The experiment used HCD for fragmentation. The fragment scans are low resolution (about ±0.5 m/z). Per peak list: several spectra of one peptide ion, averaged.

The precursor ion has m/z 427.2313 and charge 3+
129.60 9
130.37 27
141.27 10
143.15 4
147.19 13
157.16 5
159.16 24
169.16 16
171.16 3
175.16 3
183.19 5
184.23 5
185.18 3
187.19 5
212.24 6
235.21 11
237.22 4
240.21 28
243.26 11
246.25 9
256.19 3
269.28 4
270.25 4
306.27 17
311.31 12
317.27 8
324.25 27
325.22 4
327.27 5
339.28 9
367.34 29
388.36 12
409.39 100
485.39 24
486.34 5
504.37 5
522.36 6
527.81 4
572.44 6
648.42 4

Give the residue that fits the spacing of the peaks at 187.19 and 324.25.
They sit 137.06 apart, and that matches histidine (H) (residue mass 137.06).

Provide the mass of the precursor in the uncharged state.
Computed: 1278.672 Da. Method: (m/z − 1.00728) × 3.

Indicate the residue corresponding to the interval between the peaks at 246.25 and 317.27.
Spacing 71.02 -> alanine (A), residue mass 71.04.

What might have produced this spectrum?
- SVHPTWSPAAVK 0.99

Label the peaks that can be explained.
- y(1), 147.19
- y(2), 246.25
- y(3), 317.27
- y(4), 388.36
- y(5), 485.39
- y(5)^2+, 243.26
- y(6), 572.44
- b(2), 187.19
- b(3), 324.25
- b(5), 522.36
- b(2)-H2O, 169.16
- b(3)-H2O, 306.27
- b(5)-H2O, 504.37
- y(5) 13C, 486.34

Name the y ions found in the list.
y1, y2, y3, y4, y5 and y6.